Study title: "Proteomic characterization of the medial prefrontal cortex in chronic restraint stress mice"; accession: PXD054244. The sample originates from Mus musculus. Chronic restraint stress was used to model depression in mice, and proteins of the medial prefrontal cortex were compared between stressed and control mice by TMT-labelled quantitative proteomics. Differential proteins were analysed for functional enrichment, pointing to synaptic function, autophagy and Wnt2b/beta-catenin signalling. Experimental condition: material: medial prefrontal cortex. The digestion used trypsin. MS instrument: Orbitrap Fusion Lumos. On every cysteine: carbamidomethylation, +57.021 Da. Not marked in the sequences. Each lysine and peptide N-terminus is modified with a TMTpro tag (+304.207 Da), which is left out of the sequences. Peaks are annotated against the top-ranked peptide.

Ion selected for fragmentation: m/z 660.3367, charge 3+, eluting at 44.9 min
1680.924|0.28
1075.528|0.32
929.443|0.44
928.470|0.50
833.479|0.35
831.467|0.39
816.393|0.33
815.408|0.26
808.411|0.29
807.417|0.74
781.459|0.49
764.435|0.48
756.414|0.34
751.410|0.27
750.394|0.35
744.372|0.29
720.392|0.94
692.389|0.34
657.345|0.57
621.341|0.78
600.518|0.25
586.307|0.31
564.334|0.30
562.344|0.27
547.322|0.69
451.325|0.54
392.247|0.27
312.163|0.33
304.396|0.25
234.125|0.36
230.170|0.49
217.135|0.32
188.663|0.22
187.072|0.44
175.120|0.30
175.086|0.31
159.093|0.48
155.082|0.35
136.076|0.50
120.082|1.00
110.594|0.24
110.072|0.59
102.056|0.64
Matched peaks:
mz,ion
120.082,immonium F
621.341,b4
807.417,b6
102.056,immonium E
657.345,y6
928.470,y9
159.093,immonium W
750.394,b5
756.414,y7
312.163,y3-NH3
1075.528,y10
586.307,y5
175.120,y1
564.334,b3
392.247,b1
Candidate: SATGEGPFGDVAWAGPR, probability 99%
Modified residues: only the fixed ones
Molecular formula: C82[13C]7H132N22[15N]2O27
Monoisotopic mass: 1977.9869 Da
Share of listed intensity explained: 40%
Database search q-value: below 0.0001
Neutral mass: 1977.988 Da